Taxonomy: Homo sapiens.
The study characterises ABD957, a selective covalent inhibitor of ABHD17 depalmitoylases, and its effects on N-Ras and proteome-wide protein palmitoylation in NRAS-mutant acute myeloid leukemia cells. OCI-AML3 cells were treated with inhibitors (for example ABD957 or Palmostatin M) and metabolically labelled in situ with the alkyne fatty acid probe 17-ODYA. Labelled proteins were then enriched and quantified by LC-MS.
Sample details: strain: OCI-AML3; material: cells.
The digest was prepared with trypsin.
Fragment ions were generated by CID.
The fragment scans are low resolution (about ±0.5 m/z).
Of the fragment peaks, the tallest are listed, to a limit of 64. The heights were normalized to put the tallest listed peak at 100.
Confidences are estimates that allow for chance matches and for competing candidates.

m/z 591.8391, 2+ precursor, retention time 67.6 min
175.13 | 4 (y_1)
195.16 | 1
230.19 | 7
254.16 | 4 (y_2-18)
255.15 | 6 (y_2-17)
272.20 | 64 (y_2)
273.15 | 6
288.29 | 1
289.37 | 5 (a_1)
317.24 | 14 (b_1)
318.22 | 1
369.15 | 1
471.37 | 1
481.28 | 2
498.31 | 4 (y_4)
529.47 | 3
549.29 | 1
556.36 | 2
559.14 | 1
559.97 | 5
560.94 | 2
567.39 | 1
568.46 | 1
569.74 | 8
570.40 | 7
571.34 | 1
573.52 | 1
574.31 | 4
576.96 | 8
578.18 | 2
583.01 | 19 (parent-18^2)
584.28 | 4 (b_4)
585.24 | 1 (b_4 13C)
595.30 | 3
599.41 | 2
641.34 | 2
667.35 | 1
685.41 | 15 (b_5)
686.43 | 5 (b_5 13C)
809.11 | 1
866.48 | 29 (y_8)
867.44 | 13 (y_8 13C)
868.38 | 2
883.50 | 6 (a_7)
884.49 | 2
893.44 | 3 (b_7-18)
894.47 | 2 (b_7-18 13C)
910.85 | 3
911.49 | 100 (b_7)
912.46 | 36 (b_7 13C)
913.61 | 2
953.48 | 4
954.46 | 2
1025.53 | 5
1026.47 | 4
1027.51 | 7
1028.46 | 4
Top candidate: [TMT6plex]-SPGLTPEPR
Chance of being right: 99%
PTMs: a TMT 6/10/11-plex tag on the N-terminus | Chemical formula: C49[13C]4H88N13[15N]O16 | Theoretical neutral mass: 1181.6607 Da | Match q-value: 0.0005 | Protein's organism: Homo sapiens | Observed mass: 1181.664 Da